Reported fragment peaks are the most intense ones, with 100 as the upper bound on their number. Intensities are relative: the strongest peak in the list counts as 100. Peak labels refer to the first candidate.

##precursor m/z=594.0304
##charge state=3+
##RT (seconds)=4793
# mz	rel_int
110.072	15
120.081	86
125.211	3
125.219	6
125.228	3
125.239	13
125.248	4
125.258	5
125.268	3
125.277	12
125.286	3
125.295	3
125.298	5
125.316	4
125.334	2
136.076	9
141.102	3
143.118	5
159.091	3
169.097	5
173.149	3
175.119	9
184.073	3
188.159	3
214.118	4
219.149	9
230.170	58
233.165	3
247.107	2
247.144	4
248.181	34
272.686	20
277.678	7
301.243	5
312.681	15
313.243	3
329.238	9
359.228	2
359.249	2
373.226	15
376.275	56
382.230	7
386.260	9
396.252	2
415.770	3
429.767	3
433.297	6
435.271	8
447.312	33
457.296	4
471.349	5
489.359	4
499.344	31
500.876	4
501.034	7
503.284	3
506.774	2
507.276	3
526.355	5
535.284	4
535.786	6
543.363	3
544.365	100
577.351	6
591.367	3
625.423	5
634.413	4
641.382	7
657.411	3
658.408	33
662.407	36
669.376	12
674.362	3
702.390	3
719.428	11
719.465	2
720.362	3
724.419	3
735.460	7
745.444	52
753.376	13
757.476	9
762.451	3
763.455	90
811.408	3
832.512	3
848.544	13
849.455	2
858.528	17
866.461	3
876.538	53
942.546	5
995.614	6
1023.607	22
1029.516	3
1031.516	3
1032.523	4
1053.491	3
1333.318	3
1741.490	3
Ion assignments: y1 +K[TMT6plex] at 376.275, y2 +A at 447.312, y3 +P at 544.365, y3++ at 272.686, y4 +N at 658.408, y5 +V at 757.476, b1 +[TMT6plex]-V at 329.238, b2 +G at 386.260, b3 +L at 499.344, b4 +Y at 662.407, b5 +T at 763.455, b6 +I at 876.538, b7 +F at 1023.607, y1-NH3 at 359.249, y3-H2O at 526.355, b5-H2O at 745.444, b6-H2O at 858.528, a1 at 301.243, a3 at 471.349, a4 at 634.413, a5 at 735.460, a6 at 848.544, a7 at 995.614, PA-CO internal at 141.102, PA internal at 169.097, VN internal at 214.118, FV-CO internal at 219.149, FV internal at 247.144, imm F at 120.081, imm Y at 136.076, whole tag at 230.170
Suggested sequence: [TMT6plex]-VGLYTIFVNPAK[TMT6plex]
Estimated confidence: very high, 99%
Cleavages seen: 11 of 11
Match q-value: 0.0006
Observed mass: 1779.069 Da
Order not fixed by the main ion series: none

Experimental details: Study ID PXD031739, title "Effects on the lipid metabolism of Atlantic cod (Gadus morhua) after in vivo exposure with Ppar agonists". Organism: Gadus morhua. Recorded for this sample: material: liver. The protease here was trypsin. Peptides were fragmented with HCD and the spectra were recorded on Q Exactive.